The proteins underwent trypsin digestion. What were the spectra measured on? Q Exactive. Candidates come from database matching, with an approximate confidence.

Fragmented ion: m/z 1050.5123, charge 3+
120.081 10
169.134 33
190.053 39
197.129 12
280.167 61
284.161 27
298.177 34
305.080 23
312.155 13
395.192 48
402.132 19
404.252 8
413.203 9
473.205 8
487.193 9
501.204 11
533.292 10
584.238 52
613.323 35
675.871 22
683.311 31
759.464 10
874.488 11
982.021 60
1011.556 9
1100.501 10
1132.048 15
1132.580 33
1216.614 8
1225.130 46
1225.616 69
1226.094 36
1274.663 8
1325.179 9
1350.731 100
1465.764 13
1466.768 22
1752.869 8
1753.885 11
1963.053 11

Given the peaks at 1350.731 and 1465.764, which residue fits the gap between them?
It works out to 115.033, which fits aspartate (D) (residue mass 115.027).

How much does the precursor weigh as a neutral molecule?
(m/z − 1.00728) × 3 = 3148.515 Da.

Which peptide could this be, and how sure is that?
[Acetyl]-M[Oxidation]DPVTVWGNEPLSTVDPEIHDLIEKEK
Confidence: 99%

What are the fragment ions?
404.252 -> y3+ +KEK, 533.292 -> y4+ +E, 759.464 -> y6+ +LI, 874.488 -> y7+ +D, 1011.556 -> y8+ +H, 1350.731 -> y11+ +PEI, 675.871 -> y11++, 1465.764 -> y12+ +D, 1963.053 -> y17+, 982.021 -> y17++, 1225.130 -> y21++, 1274.663 -> y22++ +V, 1325.179 -> y23++ +T, 190.053 -> b1+ +[Acetyl]-M[Oxidation], 305.080 -> b2+ +D, 402.132 -> b3+ +P, 501.204 -> b4+ +V, 1216.614 -> y21-NH3++, 584.238 -> b5-H2O+, 683.311 -> b6-H2O+, 473.205 -> a4+, 169.134 -> internal-PV-CO, 197.129 -> internal-PV, 280.167 -> internal-PVT-H2O, 298.177 -> internal-PVT, 312.155 -> internal-DPV, 413.203 -> internal-DPVT, 487.193 -> internal-WGNE, 613.323 -> internal-PLSTVD, 1466.768 -> y12+ iso1

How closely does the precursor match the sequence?
By calculation the m/z is 1050.5164, which means an error of -3.9 ppm.

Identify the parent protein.
Serine hydroxymethyltransferase (LOC101256090, A0A3Q7GNF6), residues 1 to 27.

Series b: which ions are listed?
b1, b2, b3 and b4.